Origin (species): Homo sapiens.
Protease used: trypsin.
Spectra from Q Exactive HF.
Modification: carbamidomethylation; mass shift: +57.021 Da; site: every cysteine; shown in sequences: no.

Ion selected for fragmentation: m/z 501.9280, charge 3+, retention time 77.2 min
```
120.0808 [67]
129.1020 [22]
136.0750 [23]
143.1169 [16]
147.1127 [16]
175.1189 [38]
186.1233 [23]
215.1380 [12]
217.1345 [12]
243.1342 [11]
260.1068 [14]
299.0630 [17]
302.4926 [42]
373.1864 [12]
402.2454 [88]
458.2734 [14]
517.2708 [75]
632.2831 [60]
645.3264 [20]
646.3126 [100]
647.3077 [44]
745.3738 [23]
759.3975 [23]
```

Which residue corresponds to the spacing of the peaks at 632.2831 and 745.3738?
A difference of 113.0907 is observed; it matches leucine or isoleucine (L/I), residue mass 113.0841.

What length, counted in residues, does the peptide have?
Its length is 14 residues.

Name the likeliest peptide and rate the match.
  VCPFAGILEN[Deamidated]GAVR - 99%

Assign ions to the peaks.
175.1189 [y1 +R], 402.2454 [y4 +GAV], 517.2708 [y5 +N[Deamidated]], 646.3126 [y6 +E], 759.3975 [y7 +L], 260.1068 [b2 +VC], 632.2831 [b6], 745.3738 [b7 +I], 215.1380 [int. LE-CO], 243.1342 [int. LE], 373.1864 [int. PFAG], 120.0808 [imm(F)]

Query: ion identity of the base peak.
The m/z 646.3126 peak is y6, meaning the last 6 residues (ENGAVR), charge 1+.